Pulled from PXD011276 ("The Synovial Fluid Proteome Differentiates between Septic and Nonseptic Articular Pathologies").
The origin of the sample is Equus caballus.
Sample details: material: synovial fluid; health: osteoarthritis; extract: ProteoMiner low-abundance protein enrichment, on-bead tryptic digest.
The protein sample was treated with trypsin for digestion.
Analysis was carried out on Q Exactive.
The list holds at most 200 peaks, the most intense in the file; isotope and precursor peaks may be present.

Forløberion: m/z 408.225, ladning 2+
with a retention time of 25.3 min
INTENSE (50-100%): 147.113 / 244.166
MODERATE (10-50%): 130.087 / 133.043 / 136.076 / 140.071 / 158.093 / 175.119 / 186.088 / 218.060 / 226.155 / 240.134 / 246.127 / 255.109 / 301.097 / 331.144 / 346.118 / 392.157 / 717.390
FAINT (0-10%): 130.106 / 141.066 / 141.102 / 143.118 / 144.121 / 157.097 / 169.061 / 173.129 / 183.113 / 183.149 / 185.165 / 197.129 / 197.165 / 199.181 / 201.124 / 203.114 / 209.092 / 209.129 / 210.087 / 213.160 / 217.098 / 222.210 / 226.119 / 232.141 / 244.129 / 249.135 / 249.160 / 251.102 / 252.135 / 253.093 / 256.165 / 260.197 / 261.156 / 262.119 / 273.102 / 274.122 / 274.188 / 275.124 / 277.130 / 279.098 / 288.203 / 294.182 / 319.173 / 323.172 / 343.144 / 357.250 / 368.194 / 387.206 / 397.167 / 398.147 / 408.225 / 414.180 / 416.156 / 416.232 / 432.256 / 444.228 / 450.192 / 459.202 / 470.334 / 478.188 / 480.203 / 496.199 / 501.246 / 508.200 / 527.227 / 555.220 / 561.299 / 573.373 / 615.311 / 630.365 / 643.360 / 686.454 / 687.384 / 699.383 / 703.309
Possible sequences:
- GQMAALPK (good)
Modified residues: none | Monoisotopic mass: 814.4371 Da | Matched intensity: 42% | Bond coverage: 4 of 7 | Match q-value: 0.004 | Order not fixed by the main ion series: G1-Q2, M3-A5
Peak annotations: 147.11: y1 | 244.17: y2 | 357.25: y3 | 630.37: y6 | 186.09: b2 | 459.20: b5 | 130.09: y1-NH3 | 226.16: y2-H2O | 169.06: b2-NH3 | 158.09: a2 | 408.23: p²⁺ | 256.17: int. AAL | 274.12: int. MAA | 331.14: int. QMA | 387.21: int. MAAL | 275.12: int. MAA iso1